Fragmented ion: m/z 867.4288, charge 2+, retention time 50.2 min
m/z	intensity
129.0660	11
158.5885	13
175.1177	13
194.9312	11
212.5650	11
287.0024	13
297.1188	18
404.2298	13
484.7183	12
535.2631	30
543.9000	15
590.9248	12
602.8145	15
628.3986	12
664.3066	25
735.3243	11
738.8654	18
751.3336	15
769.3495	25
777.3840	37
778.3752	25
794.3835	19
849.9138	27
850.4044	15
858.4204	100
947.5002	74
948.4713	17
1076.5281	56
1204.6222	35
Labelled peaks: 175.1177 is y1, 404.2298 is y3, 535.2631 is y4, 664.3066 is y5, 777.3840 is y6, 947.5002 is y8, 1076.5281 is y9, 1204.6222 is y10, 602.8145 is y10^2+, 738.8654 is y13^2+, 794.3835 is y14-17^2+, 297.1188 is b3-18, 769.3495 is b7-18, 858.4204 is p-18^2+
Shortlist:
1. EQGSQKEGLLEMQTR, probability 0.99
Modified residues: none
Formula: C70H120N22O27S
Calculated mass: 1732.8414 Da
Matched intensity: 69%
Backbone bonds with an ion: 9 of 14
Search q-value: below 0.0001
Protein: Methylisocitrate lyase (BATR1942_10365, A0ABM5LYM6)
Position in protein: 260-274
Species: Bacillus atrophaeus
Measured neutral mass: 1732.843 Da

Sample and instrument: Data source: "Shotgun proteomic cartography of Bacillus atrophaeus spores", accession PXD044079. Source species: Bacillus atrophaeus ATCC 9372. Sample details: strain: ATCC 9372; material: spores; extract: SDS-PAGE single band, trypsin digest. The protease used was trypsin. For these measurements the instrument was Q Exactive HF.